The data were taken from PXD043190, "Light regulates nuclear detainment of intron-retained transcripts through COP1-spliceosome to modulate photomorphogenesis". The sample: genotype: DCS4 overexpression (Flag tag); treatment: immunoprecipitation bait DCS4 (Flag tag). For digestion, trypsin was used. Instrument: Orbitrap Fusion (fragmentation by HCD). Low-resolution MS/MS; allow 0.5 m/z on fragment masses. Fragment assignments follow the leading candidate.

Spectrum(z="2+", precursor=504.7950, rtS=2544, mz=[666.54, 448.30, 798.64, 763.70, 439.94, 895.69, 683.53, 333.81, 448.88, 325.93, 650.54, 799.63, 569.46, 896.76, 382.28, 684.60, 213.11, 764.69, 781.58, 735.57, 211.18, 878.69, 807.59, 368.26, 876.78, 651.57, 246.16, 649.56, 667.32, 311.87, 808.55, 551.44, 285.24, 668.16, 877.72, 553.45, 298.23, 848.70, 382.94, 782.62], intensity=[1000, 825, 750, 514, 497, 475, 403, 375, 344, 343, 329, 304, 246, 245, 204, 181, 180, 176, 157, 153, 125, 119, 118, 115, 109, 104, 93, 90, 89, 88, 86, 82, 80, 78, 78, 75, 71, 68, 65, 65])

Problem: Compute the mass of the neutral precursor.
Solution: That works out to 1007.575 Da: (m/z − 1.00728) × 2.

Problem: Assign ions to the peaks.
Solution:
y2 246.16
y6 683.53
y7 798.64
y8 895.69
y8²⁺ 448.30
b2 211.18
b5 553.45
b6 650.54
b6²⁺ 325.93
b7 763.70
b8 876.78
y7-NH3 781.58
y8-NH3 878.69
a3 298.23
a7 735.57
a8 848.70
b6 13C 651.57
y6 13C 684.60
b7 13C 764.69
y7-NH3 13C 782.62
y7 13C 799.63
y8 13C 896.76

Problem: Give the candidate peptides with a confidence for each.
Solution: LPDARPLIN
Conf.: 0.99